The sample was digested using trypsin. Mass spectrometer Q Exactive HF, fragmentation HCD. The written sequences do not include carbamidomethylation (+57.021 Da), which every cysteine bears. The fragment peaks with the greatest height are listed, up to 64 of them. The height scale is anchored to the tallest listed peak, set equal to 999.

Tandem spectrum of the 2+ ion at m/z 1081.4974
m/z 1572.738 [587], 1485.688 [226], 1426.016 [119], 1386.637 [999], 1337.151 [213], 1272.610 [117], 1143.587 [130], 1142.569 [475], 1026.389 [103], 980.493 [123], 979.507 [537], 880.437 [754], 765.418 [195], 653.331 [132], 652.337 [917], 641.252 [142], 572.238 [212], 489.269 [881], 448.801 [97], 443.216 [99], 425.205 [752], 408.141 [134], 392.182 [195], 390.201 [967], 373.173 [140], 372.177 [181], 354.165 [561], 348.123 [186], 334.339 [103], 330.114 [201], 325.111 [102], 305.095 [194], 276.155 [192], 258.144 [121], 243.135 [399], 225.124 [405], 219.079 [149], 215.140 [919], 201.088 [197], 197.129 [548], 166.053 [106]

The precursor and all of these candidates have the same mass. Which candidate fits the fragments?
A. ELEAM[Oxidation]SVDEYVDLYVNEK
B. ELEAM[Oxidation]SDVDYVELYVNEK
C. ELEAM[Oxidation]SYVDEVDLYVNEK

Candidate A, ELEAM[Oxidation]SVDEYVDLYVNEK.

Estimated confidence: 0.99
Labelled peaks:
201.088: int(EA)
215.140: a2
219.079: int(AM[Oxidation])
225.124: b2-H2O
243.135: b2
258.144: y2-H2O
276.155: y2
330.114: int(EAM[Oxidation]-H2O)
348.123: int(EAM[Oxidation])
354.165: b3-H2O
372.177: b3
373.173: y3-NH3
390.201: y3
392.182: int(EYV)
408.141: int(DEY)
425.205: b4-H2O
443.216: b4
489.269: y4
572.238: b5-H2O
652.337: y5
765.418: y6
880.437: y7
979.507: y8
1142.569: y9
1386.637: y11
1485.688: y12
1572.738: y13